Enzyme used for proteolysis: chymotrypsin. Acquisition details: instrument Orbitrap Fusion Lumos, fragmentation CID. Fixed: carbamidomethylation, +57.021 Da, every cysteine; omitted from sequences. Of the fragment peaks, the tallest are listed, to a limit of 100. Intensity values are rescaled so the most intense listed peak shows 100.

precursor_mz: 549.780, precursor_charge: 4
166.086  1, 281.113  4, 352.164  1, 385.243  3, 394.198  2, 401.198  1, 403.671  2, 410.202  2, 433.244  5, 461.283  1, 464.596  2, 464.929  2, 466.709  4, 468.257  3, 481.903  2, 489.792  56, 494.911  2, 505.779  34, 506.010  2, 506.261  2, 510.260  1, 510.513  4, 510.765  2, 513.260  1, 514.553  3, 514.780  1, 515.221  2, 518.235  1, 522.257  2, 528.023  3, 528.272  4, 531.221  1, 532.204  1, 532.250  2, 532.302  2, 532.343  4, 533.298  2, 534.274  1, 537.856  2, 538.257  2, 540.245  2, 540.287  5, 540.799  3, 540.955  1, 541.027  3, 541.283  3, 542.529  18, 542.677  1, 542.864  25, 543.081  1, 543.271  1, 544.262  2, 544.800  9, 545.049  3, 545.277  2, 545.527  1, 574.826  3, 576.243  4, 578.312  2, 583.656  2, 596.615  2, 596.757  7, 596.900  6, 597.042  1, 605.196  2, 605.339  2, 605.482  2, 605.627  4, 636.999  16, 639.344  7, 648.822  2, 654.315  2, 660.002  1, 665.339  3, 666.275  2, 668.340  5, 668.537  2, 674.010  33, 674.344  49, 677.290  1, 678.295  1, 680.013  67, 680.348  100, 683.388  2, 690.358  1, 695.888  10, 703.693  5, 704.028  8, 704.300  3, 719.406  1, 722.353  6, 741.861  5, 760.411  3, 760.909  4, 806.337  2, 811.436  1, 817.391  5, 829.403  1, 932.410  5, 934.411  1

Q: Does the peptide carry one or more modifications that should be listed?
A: No.

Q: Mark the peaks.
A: y1 (166.09) | y2 (281.11) | b7++ (403.67) | y17++++ (510.26) | y18++++ (528.02) | y18++++ 13C (528.27) | y14+++ (540.96) | precursor-H2O++++ (545.28) | precursor-NH3++++ (545.53) | y10++ (574.83) | b5 (576.24) | y15+++ (583.66) | y16+++ (637.00) | y11++ (639.34) | b6 (677.29) | y17+++ (680.01) | y17+++ 13C (680.35) | y12++ (695.89) | y18+++ (703.69) | y18+++ 13C (704.03) | y13++ (760.41) | y13++ 13C (760.91) | b7 (806.34)

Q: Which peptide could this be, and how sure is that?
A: SAECKTELENVIAKRVSDF (0.99)